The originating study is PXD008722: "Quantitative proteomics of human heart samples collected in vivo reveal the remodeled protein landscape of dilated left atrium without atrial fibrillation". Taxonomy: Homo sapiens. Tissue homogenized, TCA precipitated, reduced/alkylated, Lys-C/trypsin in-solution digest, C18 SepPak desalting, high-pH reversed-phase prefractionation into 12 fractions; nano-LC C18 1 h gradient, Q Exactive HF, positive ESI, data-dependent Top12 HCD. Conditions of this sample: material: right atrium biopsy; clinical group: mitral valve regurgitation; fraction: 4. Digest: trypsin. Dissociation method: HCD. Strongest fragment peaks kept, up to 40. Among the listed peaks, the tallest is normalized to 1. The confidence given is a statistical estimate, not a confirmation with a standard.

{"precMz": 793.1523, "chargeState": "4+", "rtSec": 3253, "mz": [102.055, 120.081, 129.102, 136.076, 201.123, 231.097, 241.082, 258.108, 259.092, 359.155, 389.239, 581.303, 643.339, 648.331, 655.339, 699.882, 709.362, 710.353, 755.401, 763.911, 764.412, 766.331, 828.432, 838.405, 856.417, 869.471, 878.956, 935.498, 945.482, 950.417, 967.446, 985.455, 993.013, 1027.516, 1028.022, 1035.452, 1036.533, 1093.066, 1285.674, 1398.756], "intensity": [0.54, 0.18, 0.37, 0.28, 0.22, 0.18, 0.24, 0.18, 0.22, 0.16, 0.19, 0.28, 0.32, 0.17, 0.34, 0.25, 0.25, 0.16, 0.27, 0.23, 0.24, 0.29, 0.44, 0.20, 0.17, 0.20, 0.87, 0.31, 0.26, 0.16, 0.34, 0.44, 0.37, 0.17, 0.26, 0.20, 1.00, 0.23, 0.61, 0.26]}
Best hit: ENKNLQEEISDLTEQLGSSGKTIHELEK, probable
Modified residues: none | Error: +0.5 ppm | Protein match: Myosin-7 (MYH7, P12883) | Precursor neutral mass: 3168.580 Da
Annotation: 102.055 is a1, 129.102 is y1-H2O, 201.123 is int(IS), 231.097 is int(TE), 241.082 is int(EE-H2O), 258.108 is int(QE), 259.092 is int(EE), 359.155 is int(TEQ), 389.239 is y3, 581.303 is b5-H2O, 643.339 is y12++, 655.339 is y5, 699.882 is y13++, 709.362 is b6-H2O, 755.401 is y14-NH3++, 763.911 is y14++, 764.412 is y14++ 13C, 828.432 is y15++, 838.405 is b7-H2O, 856.417 is b7, 869.471 is y7, 878.956 is y16++, 935.498 is y17++, 967.446 is b8-H2O, 985.455 is b8, 993.013 is y18++, 1027.516 is y19-H2O++, 1028.022 is y19-NH3++, 1036.533 is y19++, 1093.066 is y20++, 1285.674 is y12, 1398.756 is y13